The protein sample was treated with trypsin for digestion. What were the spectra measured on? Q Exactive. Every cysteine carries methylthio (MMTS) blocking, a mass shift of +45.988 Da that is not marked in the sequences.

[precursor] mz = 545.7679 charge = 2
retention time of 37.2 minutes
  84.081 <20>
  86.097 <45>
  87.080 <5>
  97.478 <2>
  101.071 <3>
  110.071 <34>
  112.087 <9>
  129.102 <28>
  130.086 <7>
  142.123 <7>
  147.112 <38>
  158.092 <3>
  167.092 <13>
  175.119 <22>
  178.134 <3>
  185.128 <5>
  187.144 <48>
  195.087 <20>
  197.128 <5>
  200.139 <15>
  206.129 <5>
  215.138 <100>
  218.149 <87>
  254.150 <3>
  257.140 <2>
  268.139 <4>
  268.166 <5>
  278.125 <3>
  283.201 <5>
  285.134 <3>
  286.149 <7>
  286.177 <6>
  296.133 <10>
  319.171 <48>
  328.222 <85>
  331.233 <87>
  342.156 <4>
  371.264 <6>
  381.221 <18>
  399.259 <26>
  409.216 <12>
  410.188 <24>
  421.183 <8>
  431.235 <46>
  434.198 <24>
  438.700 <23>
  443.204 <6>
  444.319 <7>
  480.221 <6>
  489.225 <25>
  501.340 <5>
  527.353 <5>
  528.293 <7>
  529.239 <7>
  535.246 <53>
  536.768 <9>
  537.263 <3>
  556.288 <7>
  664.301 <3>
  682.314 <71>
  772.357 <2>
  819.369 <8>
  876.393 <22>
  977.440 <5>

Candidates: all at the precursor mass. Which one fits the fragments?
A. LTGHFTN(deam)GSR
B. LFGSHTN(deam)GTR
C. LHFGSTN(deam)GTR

A.

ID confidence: firm, 99%
Assignments: b2 = 215.138, y6 = 682.314, y5 = 535.246, a2 = 187.144, y3 = 319.171, immonium L/I = 86.097, immonium H = 110.071, y9^2 = 489.225, y7^2 = 410.188, y4 = 434.198, y8^2 = 438.700, y1 = 175.119, y8 = 876.393, int(GH) = 195.087, a4 = 381.221, int(GH-CO) = 167.092, b4 = 409.216, int(TGH) = 296.133, immonium R-NH3 = 112.087, y7 = 819.369, b5 = 556.288, a5 = 528.293, y9-H2O^2 = 480.221, int(TGHF) = 443.204, b2-H2O = 197.128, y9 = 977.440, int(GHF) = 342.156, int(HF) = 285.134, y6-H2O = 664.301, int(TGH-H2O) = 278.125, y1-NH3 = 158.092, b3-H2O = 254.150, b7 = 772.357, int(HF-CO) = 257.140